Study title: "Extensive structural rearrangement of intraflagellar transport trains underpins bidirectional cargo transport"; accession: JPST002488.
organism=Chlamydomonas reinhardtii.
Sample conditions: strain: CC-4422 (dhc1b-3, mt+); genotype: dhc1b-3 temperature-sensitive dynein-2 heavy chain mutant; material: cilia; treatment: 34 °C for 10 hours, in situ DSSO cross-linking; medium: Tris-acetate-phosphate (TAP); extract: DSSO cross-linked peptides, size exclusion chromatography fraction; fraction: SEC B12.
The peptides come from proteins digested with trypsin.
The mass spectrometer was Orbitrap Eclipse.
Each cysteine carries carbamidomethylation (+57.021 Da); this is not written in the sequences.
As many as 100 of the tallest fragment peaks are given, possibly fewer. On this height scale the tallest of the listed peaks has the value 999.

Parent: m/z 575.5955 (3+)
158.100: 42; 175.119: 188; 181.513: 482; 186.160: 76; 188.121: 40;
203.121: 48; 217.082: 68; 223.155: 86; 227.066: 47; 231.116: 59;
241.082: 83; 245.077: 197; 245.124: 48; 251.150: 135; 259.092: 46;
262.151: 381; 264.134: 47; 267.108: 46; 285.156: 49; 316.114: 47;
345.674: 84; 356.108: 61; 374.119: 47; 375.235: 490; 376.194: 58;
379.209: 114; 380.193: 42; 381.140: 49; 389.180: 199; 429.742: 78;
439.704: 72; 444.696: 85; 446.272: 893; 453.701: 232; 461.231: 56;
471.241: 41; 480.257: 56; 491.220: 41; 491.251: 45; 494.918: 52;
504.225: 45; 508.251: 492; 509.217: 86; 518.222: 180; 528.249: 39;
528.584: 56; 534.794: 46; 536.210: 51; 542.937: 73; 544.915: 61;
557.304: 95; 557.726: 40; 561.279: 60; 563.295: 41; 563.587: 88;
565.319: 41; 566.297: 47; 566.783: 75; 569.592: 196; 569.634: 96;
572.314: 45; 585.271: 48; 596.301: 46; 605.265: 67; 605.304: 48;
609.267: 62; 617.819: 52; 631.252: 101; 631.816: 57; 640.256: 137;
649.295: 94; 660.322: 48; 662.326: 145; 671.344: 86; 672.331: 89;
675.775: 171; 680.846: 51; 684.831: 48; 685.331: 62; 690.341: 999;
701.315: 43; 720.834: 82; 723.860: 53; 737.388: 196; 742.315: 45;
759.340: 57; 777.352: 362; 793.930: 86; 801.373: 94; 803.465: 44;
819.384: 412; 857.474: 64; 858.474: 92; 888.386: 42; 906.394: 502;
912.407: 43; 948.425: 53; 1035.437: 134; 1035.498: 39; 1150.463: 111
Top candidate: GALHEPGDEEDEALSR (99%)
Share of listed intensity explained: 70%
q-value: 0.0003
Species: Chlamydomonas reinhardtii
Observed mass: 1723.765 Da
Ions assigned: {"y1": 175.119, "y3(2+)": 188.121, "int(DE-CO)": 217.082, "int(LH-CO)": 223.155, "int(DE-H2O)": 227.066, "int(EE-H2O)": 241.082, "int(DE)": 245.077, "y2-NH3": 245.124, "int(LH)": 251.150, "int(EE)": 259.092, "y2": 262.151, "int(HE)": 267.108, "int(DEA)": 316.114, "y6(2+)": 345.674, "int(DEE-H2O)": 356.108, "int(DEE)": 374.119, "y3": 375.235, "b4": 379.209, "int(LHE)": 380.193, "b8(2+)": 389.180, "b9-H2O(2+)": 444.696, "y4": 446.272, "b9(2+)": 453.701, "a5": 480.257, "b5": 508.251, "b10-H2O(2+)": 509.217, "b10(2+)": 518.222, "y5-H2O": 557.304, "precursor-H2O(3+)": 569.592, "b6": 605.304, "y11(2+)": 609.267, "b12-H2O(2+)": 631.252, "b12(2+)": 640.256, "b7": 662.326, "y6-H2O": 672.331, "b13(2+)": 675.775, "y6": 690.341, "y13(2+)": 742.315, "b8-H2O": 759.340, "b8": 777.352, "y7-H2O": 801.373, "y7": 819.384, "b9-H2O": 888.386, "b9": 906.394, "y8": 948.425, "b10": 1035.437, "b11": 1150.463}